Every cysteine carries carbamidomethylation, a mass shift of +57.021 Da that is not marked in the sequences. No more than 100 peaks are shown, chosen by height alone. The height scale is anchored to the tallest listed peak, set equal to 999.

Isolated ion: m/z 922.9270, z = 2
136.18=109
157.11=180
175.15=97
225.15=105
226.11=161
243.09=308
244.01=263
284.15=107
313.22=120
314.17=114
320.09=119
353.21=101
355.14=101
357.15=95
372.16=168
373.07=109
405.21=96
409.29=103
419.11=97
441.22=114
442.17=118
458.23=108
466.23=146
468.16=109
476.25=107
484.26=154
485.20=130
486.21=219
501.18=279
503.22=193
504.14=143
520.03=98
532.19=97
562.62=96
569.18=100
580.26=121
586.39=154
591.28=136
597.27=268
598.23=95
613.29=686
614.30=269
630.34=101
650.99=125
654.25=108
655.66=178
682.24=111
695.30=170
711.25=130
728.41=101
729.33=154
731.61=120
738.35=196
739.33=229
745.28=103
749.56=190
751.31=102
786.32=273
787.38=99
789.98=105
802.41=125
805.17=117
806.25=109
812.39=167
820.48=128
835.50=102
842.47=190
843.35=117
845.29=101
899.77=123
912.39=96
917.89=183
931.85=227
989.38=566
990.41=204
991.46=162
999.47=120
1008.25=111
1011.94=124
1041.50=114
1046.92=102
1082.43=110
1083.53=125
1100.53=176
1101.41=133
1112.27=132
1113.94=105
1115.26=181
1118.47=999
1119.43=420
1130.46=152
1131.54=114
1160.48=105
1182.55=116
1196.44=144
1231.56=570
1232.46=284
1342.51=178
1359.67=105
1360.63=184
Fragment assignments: 136.18: Y immonium, 157.11: y1-H2O, 175.15: y1, 225.15: b2-H2O, 243.09: b2, 357.15: b3, 458.23: a4, 466.23: y3, 468.16: b4-H2O, 486.21: b4, 597.27: b5-NH3, 598.23: b5-NH3 isotope, 613.29: y4, 614.30: b5, 711.25: y5-NH3, 728.41: y5, 842.47: y6, 843.35: y6 isotope, 989.38: y7, 990.41: y7 isotope, 1118.47: y8, 1119.43: y8 isotope, 1231.56: y9, 1359.67: y10
Possible identities:
1. IENEQIEFNDFYQR | 99%
Formula: C82H117N21O28
Calculated monoisotopic mass: 1843.8377 Da
Explained intensity: 37%
Bonds covered: 11 of 13
Organism: Trichodesmium erythraeum
Order not fixed by the main ion series: I1-E2, Y12-Q13

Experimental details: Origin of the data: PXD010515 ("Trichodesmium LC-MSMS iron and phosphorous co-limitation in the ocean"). The sample material stems from Trichodesmium erythraeum IMS101. Enzyme: trypsin. Source instrument: Orbitrap Fusion. Fragment tolerance: 0.5 m/z.